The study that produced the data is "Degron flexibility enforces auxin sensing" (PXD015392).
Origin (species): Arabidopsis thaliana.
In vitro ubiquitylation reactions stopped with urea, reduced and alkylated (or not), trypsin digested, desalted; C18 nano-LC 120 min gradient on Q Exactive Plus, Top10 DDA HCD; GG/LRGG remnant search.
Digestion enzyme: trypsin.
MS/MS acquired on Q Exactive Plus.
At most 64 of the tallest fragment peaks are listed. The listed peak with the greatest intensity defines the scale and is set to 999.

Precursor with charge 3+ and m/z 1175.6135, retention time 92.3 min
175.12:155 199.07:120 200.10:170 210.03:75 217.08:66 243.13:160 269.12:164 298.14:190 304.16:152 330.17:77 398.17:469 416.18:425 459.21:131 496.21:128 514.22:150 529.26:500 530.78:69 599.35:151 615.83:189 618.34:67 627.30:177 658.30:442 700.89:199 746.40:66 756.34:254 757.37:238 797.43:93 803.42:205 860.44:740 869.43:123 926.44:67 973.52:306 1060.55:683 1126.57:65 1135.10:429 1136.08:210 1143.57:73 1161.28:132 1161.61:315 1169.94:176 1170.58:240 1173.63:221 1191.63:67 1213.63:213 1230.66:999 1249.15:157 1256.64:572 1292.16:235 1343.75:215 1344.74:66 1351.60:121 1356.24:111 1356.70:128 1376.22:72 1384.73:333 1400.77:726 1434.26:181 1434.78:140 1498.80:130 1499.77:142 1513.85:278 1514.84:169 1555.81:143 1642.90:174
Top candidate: (carb)-GVSELEVGKSNLPAESELELGLGLSLGGGAWKER
Probability correct: 0.90
Elemental formula: C153H250N42O53; Calculated mass: 3523.8158 Da; Mass error: +0.8 ppm; Order taken from the database: G1-V2, S3-E4, S10-N11, P13-L18, G29-A30, W31-K32
Fragment matches:
1230.66: y(12)
860.44: y(8)
1400.77: y(14)
1060.55: y(10)
1256.64: b(12)
529.26: b(5)
398.17: b(4)-H2O
658.30: b(6)
1135.10: y(22)++
416.18: b(4)
1384.73: y(27)++
973.52: y(9)
1513.85: y(15)
757.37: b(7)
1292.16: y(25)++
1173.63: y(11)
1343.75: y(13)
1213.63: y(12)-NH3
803.42: y(7)
700.89: y(14)++
298.14: internal PAE
615.83: y(12)++
1434.26: y(28)++
627.30: internal PAESEL
1169.94: parent-NH3+++
1642.90: y(16)
200.10: b(2)
269.12: b(3)-H2O
243.13: internal EL
175.12: y(1)
304.16: y(2)
514.22: internal PAESE
459.21: internal SELE
1498.80: y(29)++
199.07: internal SE-H2O
1356.24: y(26)++
330.17: internal SEL
1143.57: b(11)
1376.22: y(27)-NH3++
530.78: y(10)++
618.34: y(4)
1191.63: y(23)++
217.08: internal SE
746.40: y(6)
1126.57: y(22)-NH3++